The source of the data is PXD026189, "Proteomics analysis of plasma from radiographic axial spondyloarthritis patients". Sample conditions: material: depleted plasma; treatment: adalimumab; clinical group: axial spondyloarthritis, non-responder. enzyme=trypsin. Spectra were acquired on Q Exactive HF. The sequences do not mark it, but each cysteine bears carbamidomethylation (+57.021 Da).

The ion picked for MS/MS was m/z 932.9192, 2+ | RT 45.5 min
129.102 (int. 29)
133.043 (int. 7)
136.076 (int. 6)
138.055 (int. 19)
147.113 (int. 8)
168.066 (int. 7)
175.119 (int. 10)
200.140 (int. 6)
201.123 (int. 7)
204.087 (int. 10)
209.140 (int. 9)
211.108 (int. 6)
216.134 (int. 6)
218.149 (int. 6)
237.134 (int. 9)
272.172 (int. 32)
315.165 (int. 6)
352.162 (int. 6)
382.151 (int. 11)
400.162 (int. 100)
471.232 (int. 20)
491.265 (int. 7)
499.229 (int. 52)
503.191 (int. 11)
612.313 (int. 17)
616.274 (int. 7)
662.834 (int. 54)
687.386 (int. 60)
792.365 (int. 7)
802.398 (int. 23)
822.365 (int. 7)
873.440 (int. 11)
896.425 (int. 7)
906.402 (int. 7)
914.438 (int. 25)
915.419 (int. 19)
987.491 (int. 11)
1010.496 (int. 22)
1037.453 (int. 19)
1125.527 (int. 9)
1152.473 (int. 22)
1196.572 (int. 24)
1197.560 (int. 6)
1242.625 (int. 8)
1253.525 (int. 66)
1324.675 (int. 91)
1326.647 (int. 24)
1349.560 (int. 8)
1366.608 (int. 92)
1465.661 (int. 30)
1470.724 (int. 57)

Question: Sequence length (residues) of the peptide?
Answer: 15 residues long.

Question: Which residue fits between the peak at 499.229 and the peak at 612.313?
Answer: Gap 113.084: leucine or isoleucine (L/I), residue mass 113.084.

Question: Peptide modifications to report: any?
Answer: Yes; deamidation on N7.

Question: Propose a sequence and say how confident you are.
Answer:
#1 FDHVITN(+0.98)MNNNYEPR 98%

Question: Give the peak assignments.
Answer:
136.076 → immonium Y
175.119 → y1
209.140 → HV-CO internal
237.134 → HV internal
272.172 → y2
352.162 → DHV internal
382.151 → b3-H2O
400.162 → b3
471.232 → a4
499.229 → b4
612.313 → b5
792.365 → y6
906.402 → y7
1037.453 → y8
1152.473 → y9
1253.525 → y10
1366.608 → y11
1465.661 → y12

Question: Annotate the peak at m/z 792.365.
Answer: m/z: 792.365 | Ion: y6 | Description: the last 6 residues (NNYEPR), charge 1+

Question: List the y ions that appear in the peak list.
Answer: y1, y2, y6, y7, y8, y9, y10, y11 and y12.

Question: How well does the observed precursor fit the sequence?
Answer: The calculated m/z comes out at 932.9178, for an error of +1.5 ppm.

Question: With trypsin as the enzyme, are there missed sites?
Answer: None were missed.